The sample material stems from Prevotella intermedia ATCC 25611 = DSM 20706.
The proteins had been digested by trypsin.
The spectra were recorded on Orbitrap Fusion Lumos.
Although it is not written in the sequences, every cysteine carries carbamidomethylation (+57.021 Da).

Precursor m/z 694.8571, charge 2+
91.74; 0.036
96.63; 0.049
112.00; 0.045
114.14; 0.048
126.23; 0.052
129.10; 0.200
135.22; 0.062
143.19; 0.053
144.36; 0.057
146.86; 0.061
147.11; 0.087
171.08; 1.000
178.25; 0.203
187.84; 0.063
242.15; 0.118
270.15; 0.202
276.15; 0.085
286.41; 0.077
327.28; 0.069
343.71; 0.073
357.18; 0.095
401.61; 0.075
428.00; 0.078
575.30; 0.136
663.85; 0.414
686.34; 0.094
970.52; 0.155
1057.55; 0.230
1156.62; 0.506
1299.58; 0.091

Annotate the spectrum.
129.10: y1-H2O | 147.11: y1 | 276.15: y2 | 575.30: y5 | 970.52: y9 | 1057.55: y10 | 1156.62: y11

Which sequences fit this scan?
TMVSGPLQEGIEK [0.99]

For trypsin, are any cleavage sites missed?
It has none.

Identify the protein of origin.
Polyketide cyclase (CTM62_05540, A0A2D3L6M3), residues 114 to 126.

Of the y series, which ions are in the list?
y1, y2, y5, y9, y10 and y11.